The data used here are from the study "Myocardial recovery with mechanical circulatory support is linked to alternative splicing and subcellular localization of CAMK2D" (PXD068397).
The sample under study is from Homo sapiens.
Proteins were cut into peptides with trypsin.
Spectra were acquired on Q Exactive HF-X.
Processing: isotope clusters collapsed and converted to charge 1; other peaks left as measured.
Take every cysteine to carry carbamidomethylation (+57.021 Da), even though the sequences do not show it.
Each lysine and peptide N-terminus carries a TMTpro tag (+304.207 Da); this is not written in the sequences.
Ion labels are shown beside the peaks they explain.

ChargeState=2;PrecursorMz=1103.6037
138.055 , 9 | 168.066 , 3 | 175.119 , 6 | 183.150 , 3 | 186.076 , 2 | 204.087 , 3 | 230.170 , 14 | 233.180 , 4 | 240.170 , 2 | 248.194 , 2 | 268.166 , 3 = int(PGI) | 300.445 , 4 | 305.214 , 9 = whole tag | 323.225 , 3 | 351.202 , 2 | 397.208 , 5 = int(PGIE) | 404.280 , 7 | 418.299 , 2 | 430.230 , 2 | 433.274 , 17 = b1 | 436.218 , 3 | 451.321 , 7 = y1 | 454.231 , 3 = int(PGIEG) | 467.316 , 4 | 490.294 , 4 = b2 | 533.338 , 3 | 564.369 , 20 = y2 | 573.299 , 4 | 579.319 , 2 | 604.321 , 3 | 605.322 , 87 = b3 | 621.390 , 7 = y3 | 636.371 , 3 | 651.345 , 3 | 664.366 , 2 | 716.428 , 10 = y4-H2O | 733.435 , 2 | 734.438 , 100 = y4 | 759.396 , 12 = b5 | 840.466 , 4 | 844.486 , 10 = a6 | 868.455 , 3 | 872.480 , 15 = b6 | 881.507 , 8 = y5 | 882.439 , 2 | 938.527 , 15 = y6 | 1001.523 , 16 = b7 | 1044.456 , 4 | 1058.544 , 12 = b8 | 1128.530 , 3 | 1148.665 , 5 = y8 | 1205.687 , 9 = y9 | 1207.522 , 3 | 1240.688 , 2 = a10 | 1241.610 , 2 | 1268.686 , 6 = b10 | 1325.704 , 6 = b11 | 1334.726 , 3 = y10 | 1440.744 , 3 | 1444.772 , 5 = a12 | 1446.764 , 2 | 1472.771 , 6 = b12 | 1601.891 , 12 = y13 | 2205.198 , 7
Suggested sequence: QGDPGIEGPIGFP[Oxidation]GP[Oxidation]K (confidence 90%)
Molecular formula: C87[13C]14H158N20[15N]4O30
Bonds covered: 13 of 15
Protein: Collagen alpha-2(VI) chain (COL6A2, P12110)
Position in protein: 285-300
Taxon: Homo sapiens
Order taken from the database: P4-G5, P9-I10